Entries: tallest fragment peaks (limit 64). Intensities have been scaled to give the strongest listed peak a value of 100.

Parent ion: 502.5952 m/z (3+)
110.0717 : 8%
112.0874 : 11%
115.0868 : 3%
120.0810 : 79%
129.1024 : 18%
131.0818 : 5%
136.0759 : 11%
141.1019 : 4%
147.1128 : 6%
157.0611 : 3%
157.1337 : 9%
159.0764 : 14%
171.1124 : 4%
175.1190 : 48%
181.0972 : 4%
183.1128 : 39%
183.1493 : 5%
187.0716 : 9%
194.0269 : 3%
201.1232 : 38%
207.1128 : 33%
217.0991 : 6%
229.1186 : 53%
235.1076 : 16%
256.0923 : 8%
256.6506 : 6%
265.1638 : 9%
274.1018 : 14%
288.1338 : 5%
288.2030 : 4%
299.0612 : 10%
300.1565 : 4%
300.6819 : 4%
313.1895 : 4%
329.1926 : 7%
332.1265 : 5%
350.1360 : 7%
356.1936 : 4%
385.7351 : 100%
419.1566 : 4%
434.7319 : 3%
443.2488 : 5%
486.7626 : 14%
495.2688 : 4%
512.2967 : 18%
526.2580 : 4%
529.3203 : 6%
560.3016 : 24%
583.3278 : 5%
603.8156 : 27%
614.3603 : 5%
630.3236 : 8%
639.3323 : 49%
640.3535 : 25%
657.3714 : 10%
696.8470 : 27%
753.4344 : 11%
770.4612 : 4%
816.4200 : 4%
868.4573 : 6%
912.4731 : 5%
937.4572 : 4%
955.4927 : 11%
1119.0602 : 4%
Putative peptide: LDASFSDLGAPTRR 0.99
Formula: C64H104N20O22
Error: +0.2 ppm
Protein: Collagen type XI alpha 2 chain (Col11a2, A0ABK0M6S3)
Position in protein: 1848-1861
Order taken from the database: P11-R13
Marked peaks: 175.1190 y1 | 529.3203 y4 | 265.1638 y4++ | 300.6819 y5++ | 329.1926 y6++ | 770.4612 y7 | 385.7351 y7++ | 443.2488 y8++ | 486.7626 y9++ | 560.3016 y10++ | 603.8156 y11++ | 639.3323 y12++ | 696.8470 y13++ | 229.1186 b2 | 300.1565 b3 | 512.2967 y4-NH3 | 256.6506 y4-NH3++ | 583.3278 y5-NH3 | 640.3535 y6-NH3 | 753.4344 y7-NH3 | 868.4573 y8-NH3 | 434.7319 y8-NH3++ | 955.4927 y9-NH3 | 630.3236 y12-H2O++ | 201.1232 a2 | 131.0818 int. AS-CO | 159.0764 int. AS | 171.1124 int. LG | 187.0716 int. DA | 207.1128 int. SF-CO | 217.0991 int. SF-H2O | 235.1076 int. SF | 256.0923 int. DAS-H2O | 274.1018 int. DAS | 332.1265 int. FSD-H2O | 350.1360 int. FSD | 112.0874 imm R-NH3 | 120.0810 imm F

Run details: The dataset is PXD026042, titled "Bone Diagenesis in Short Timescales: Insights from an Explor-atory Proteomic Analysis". organism=Rattus rattus. Experimental condition: material: limb bone; extract: acid-insoluble guanidine hydrochloride extract. Proteins were subjected to digestion with trypsin. Instrument of acquisition: Q Exactive HF.